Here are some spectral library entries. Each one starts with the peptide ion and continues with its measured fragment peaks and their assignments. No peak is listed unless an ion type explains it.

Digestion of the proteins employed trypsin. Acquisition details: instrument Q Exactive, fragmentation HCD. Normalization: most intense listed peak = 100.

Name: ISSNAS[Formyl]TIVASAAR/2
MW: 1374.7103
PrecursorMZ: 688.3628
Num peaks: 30
158.092 4 y1-NH3
173.128 26 a2
175.119 11 y1
183.113 13 b2-H2O
186.087 4 internal NA
201.123 28 b2
202.082 20 internal SN
246.156 4 y2
255.109 4 internal SNA-H2O
270.145 16 b3-H2O
271.104 4 internal SSN-H2O
273.118 9 internal SNA
289.115 10 internal SSN
317.193 8 y3
360.151 24 internal SSNA
385.171 6 b4-NH3
404.225 25 y4
445.240 4 a5
456.208 7 b5-NH3
473.236 13 b5
475.262 49 y5
574.330 82 y6
788.460 35 y8
903.489 100 y9
974.526 40 y10
1088.570 24 y11
1158.577 7 y12-NH3
1175.601 34 y12
1245.597 4 y13-NH3
1262.634 27 y13
Estimated probability: 0.85

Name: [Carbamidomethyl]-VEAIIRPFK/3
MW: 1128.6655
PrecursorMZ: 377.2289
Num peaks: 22
84.081 42 K-NH3 immonium
86.097 57 L/I immonium
102.055 4 E immonium
129.102 100 a1
130.086 10 y1-NH3
147.113 13 y1
157.133 17 internal AI-CO
173.092 7 internal EA-CO
183.076 4 internal EA-H2O
185.128 14 internal AI
201.087 6 internal EA
258.145 8 a2
330.713 5 y5 2+
387.255 11 y6 2+
391.234 4 y3
422.773 24 y7 2+
478.289 18 y8-H2O 2+
487.293 7 y8 2+
547.334 12 y4
565.341 3 precursor 2+
660.419 25 y5
773.503 9 y6
Estimated probability: 0.90